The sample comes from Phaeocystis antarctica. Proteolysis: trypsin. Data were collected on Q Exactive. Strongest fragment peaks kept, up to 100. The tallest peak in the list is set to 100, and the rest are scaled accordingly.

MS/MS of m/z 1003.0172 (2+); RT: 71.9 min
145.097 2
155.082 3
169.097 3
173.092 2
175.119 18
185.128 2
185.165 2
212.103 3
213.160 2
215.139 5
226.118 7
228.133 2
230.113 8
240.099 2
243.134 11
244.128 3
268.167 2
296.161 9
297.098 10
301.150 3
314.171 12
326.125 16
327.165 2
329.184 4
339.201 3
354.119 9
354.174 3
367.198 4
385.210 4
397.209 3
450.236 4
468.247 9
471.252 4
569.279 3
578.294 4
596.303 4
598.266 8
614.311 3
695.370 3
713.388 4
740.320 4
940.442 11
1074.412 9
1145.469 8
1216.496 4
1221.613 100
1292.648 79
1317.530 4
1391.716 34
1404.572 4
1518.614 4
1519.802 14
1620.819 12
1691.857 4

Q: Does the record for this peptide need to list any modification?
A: No, there is none to report.

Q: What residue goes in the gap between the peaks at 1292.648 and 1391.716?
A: Spacing 99.068 -> valine (V), residue mass 99.068.

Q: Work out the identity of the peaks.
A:
y11	1221.61
y12	1292.65
y13	1391.72
y1	175.12
b3	314.17
y15	1620.82
y8	940.44
b2	243.13
b3-H2O	296.16
b5-H2O	468.25
int TQ	230.11
int AAT-H2O	226.12
a2	215.14
y6	740.32
int TQV	329.18
b7	713.39
b4	385.21
b6-H2O	596.30
y16	1691.86
b4-H2O	367.20
int ATQ	301.15
b7-H2O	695.37
int AP	169.10
int AT-H2O	155.08
int TQ-H2O	212.10
int VAPA	339.20
b6	614.31
int AAT	244.13
int VAP	268.17
int AT	173.09
int LA	185.13
int QV	228.13
int AT-CO	145.10

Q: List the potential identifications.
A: ELAATQVAPAITVASEYDR (0.99)

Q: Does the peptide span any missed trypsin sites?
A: Missed sites: 0.